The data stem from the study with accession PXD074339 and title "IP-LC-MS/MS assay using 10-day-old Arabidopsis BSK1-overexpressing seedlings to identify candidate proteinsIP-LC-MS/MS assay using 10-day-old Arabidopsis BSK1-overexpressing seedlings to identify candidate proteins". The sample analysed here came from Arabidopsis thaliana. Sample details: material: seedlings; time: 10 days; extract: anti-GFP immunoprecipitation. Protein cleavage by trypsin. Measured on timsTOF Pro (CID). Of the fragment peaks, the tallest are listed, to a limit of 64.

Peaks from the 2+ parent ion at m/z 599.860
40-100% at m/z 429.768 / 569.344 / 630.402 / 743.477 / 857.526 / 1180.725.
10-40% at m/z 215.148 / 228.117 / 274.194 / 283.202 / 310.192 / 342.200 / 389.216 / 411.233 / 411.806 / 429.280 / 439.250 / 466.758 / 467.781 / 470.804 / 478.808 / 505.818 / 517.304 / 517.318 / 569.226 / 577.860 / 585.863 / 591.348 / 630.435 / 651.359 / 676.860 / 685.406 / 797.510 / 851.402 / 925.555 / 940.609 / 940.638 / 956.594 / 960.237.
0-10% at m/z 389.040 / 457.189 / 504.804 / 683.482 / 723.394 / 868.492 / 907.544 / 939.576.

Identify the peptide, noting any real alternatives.
ELVNLLKDVR
Assignment confidence: 0.99

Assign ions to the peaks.
y3: 389.216
y4: 517.304
y5: 630.402
y6: 743.477
y7: 857.526
y8: 956.594
b3: 342.200
y8-NH3: 939.576
p-NH3^2: 591.348